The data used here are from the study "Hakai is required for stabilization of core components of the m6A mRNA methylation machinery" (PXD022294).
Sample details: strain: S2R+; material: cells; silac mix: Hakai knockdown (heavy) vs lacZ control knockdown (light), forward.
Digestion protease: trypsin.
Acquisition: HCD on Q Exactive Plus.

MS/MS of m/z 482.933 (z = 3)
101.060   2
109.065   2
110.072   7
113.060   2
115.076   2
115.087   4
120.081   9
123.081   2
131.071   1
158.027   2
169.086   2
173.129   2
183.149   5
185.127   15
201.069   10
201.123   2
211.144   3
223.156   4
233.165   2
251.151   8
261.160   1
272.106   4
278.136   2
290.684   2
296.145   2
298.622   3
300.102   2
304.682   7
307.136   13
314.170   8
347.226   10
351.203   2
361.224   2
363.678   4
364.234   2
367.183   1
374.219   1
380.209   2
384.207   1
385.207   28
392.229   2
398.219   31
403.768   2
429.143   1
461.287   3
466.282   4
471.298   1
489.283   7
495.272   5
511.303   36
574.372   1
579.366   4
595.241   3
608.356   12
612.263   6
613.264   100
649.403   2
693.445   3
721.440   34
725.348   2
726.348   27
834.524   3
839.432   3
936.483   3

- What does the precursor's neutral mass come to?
  Result 1445.777 Da; calc: (m/z − 1.00728) × 3.

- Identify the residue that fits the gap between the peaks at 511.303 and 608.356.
  The distance between the peaks is 97.053, which fits the residue mass of proline (P), 97.053.

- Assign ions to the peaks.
  110.072: imm H
120.081: imm F
183.149: int. IP-CO
185.127: y1
211.144: int. IP
223.156: int. IH-CO
233.165: a2
251.151: int. IH
261.160: b2
272.106: int. C(+125.05)A-CO
298.622: y4-NH3++
300.102: int. C(+125.05)A
304.682: b5++
307.136: y4++
314.170: y2
361.224: b6++
363.678: y5++
364.234: int. IHI
380.209: b3-H2O
385.207: y3
398.219: b3
429.143: int. C(+125.05)AE
461.287: int. IHIP
511.303: b4
608.356: b5
613.264: y4
693.445: a6
721.440: b6
726.348: y5
834.524: b7
839.432: y6
936.483: y7

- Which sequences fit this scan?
  #1 FIHIPLIC(+125.05)AER(+10.01) (0.99)

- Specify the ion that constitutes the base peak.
  The peak at m/z 613.264 is assigned to y4, which represents the last 4 residues (CAER), charge 1+.

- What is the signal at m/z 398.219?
  m/z 398.219 is assigned as b3, that is, the first 3 residues (FIH), charge 1+.

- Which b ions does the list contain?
  b2, b3, b4, b5, b6 and b7.